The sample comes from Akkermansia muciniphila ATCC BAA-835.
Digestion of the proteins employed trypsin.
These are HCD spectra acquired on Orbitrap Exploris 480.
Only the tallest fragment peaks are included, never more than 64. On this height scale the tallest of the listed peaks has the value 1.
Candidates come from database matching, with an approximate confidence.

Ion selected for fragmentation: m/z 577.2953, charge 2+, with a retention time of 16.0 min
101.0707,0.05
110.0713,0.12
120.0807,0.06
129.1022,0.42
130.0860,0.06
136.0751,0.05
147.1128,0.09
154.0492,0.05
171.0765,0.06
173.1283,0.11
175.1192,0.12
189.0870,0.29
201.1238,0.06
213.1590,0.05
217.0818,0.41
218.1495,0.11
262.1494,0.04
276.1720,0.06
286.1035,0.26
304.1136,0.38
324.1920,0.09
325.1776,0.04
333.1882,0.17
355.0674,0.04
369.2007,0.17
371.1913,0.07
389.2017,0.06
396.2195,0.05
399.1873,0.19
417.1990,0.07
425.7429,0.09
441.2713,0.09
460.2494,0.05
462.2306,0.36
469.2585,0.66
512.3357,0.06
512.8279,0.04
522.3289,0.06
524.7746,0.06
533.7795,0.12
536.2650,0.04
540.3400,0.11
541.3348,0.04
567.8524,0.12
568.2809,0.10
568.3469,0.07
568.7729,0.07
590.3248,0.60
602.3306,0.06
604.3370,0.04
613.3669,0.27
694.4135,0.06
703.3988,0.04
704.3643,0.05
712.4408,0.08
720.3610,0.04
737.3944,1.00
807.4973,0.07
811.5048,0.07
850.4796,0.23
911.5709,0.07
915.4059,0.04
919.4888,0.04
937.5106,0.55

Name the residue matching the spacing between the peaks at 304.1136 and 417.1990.
Taking the difference yields 113.0854, in agreement with leucine or isoleucine (L/I), residue mass 113.0841.

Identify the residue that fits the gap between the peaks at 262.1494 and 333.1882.
For a gap of 71.0388, the match is alanine (A), with residue mass 71.0371.

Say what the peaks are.
175.1192: y1 +R, 262.1494: y2 +S, 333.1882: y3 +A, 462.2306: y4 +E, 590.3248: y5 +K, 737.3944: y6 +F, 369.2007: y6^2, 850.4796: y7 +L, 425.7429: y7^2, 937.5106: y8 +S, 469.2585: y8^2, 533.7795: y9^2 +E, 217.0818: b2 +SE, 304.1136: b3 +S, 417.1990: b4 +L, 720.3610: y6-NH3, 460.2494: y8-H2O^2, 524.7746: y9-H2O^2, 286.1035: b3-H2O, 399.1873: b4-H2O, 189.0870: a2, 389.2017: a4, 173.1283: int SL-CO, 201.1238: int SL, 276.1720: int FK, 120.0807: immonium F

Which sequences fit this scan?
SESLFKEASR
Assignment confidence: 99%

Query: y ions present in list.
y1, y2, y3, y4, y5, y6, y7, y8 and y9.